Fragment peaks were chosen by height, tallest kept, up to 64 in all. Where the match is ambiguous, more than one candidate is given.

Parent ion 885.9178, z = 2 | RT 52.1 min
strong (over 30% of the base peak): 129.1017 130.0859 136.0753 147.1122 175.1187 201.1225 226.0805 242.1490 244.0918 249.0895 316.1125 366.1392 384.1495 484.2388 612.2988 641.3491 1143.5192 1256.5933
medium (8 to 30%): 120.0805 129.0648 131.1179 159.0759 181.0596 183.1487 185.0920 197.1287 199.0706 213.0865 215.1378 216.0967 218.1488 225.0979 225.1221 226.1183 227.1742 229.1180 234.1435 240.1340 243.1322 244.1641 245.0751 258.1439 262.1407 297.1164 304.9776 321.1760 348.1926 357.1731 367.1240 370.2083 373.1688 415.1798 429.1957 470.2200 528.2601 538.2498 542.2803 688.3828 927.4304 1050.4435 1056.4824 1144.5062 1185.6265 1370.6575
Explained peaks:
129.10 y1-H2O
130.09 y1-NH3
136.08 Y immonium
147.11 y1
216.10 a2
226.08 b2-H2O
234.14 y2
244.09 b2
297.12 b3-H2O
321.18 y3
357.17 internal-DIQ
384.15 b4-H2O
484.24 y4
612.30 y5
927.43 y8
1056.48 y9
1143.52 y10
1256.59 y11
Proposed sequence: ENASLLSESDIQYSSK
Match confidence: 0.99
PTMs: none
Chemical formula: C74H119N19O31
Monoisotopic mass: 1769.8319 Da
Precursor mass error: -6.1 ppm
Intensity explained: 43%
Backbone bonds with an ion: 10 of 15
Order not shown by the fragments: E1-N2, A3-L5, S9-I11

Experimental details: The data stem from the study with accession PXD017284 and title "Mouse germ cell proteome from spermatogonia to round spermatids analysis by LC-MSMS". This one is from Mus musculus. Proteins were subjected to digestion with trypsin. The instrument in this experiment was Q Exactive HF; ions were fragmented by HCD.